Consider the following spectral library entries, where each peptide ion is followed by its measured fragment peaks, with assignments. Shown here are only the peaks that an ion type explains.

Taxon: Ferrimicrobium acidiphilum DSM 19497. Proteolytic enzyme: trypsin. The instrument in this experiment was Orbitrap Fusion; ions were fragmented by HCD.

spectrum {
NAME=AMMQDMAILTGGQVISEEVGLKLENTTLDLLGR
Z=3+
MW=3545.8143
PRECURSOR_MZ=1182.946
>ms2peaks
203.085 (I=2.5) b2
375.133 (I=4.5) int. MQD
446.171 (I=2.1) int. QDMA
458.309 (I=4.6) y4
560.188 (I=1.9) b5-NH3
577.212 (I=7.8) b5
708.252 (I=6.2) b6
779.291 (I=11.5) b7
892.376 (I=12.8) b8
994.040 (I=5.4) y18++
1005.464 (I=5.6) b9
1050.579 (I=3.4) y19++
1089.494 (I=2.0) b10-NH3
1100.126 (I=3.1) y20++
1106.513 (I=3.2) b10
1131.593 (I=2.9) y10
1164.143 (I=2.5) y21++
1192.657 (I=10.4) y22++
1212.667 (I=2.5) y23-NH3++
1221.167 (I=28.8) y23++
1221.669 (I=58.3) y23++ iso1
1244.675 (I=5.7) y11
1263.189 (I=3.0) y24-NH3++
1271.690 (I=31.3) y24++
1272.192 (I=64.3) y24++ iso1
1319.213 (I=2.5) y25-H2O++
1319.724 (I=4.8) y25-NH3++
1328.234 (I=46.5) y25++
1328.734 (I=100.0) y25++ iso1
1372.777 (I=2.4) y12
1384.781 (I=17.0) y26++
1411.796 (I=2.8) y27-NH3++
1420.297 (I=15.5) y27++
1420.796 (I=43.6) y27++ iso1
1542.875 (I=5.4) y14
1543.331 (I=5.1) y29++
}
Certainty: 0.99

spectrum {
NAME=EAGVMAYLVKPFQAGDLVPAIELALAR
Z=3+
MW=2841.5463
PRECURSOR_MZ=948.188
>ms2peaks
258.109 (I=3.6) b3
329.182 (I=4.2) a4
339.166 (I=3.4) b4-H2O
357.177 (I=5.3) b4
470.207 (I=3.1) b5-H2O
477.294 (I=16.5) y9++
488.219 (I=2.8) b5
541.245 (I=4.2) b6-H2O
543.362 (I=2.5) y5
559.257 (I=3.3) b6
616.274 (I=2.9) int. PFQAGD
672.404 (I=4.1) y6
722.320 (I=3.3) b7
785.488 (I=4.9) y7
817.396 (I=2.5) b8-H2O
835.403 (I=5.5) b8
839.422 (I=8.2) b16++
856.525 (I=3.4) y8
891.005 (I=2.4) y17++
895.958 (I=2.4) b17++
916.465 (I=2.8) b9-H2O
934.474 (I=7.4) b9
953.579 (I=100.0) y9
955.052 (I=6.5) y18++
1004.583 (I=4.4) y19++
1052.646 (I=10.3) y10
1061.131 (I=4.5) y20++
1062.576 (I=2.5) b10
1142.658 (I=7.8) y21++
1143.160 (I=13.2) y21++ iso1
1165.729 (I=4.4) y11
1178.176 (I=6.8) y22++
1178.678 (I=10.9) y22++ iso1
1243.692 (I=8.3) y23++
1244.198 (I=17.9) y23++ iso1
1280.761 (I=2.3) y12
1337.782 (I=5.1) y13
1408.816 (I=3.6) y14
1434.747 (I=3.4) b13
1780.992 (I=6.2) y17
1889.981 (I=5.0) b18
1890.984 (I=6.8) b18 iso1
}
Certainty: 0.99

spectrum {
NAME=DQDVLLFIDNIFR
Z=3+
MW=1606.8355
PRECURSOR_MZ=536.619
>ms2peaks
322.185 (I=21.5) y2
549.317 (I=39.5) y4
571.278 (I=31.4) b5
664.346 (I=100.0) y5
684.364 (I=30.7) b6
777.426 (I=63.1) y6
924.494 (I=25.7) y7
}
Certainty: 0.99